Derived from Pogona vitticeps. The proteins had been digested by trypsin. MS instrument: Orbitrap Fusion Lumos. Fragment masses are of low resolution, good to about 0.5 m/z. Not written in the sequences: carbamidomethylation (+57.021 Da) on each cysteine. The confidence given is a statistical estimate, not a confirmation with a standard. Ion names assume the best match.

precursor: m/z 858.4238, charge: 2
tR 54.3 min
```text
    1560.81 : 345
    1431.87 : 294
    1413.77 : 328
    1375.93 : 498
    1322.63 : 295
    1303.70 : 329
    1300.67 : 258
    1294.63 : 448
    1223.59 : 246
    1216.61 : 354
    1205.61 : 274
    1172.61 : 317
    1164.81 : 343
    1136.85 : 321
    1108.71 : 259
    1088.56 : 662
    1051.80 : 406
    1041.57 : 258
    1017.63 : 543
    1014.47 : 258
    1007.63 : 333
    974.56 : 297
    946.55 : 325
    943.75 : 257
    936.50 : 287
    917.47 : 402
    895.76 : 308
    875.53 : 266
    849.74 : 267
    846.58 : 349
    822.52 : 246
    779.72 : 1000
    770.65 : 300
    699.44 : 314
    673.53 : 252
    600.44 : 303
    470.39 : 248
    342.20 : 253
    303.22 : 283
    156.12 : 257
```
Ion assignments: 156.12 = y1; 303.22 = y2; 673.53 = y12++; 699.44 = b7; 779.72 = y14++; 849.74 = precursor-H2O++; 875.53 = y7; 946.55 = y8; 1017.63 = y9; 1041.57 = b11; 1088.56 = y10; 1172.61 = b12; 1216.61 = y11; 1300.67 = b13; 1413.77 = b14; 1560.81 = b15
Proposed peptide: SAPDEKAAAEAMKIFH (0.99)
Calculated mass: 1714.8349 Da; Precursor mass error: -1.1 ppm; Explained intensity: 44%; Bonds covered: 12 of 15; Taxon: Pogona vitticeps; Stretches of unproven order: S1-A2, P3-D4, E10-A11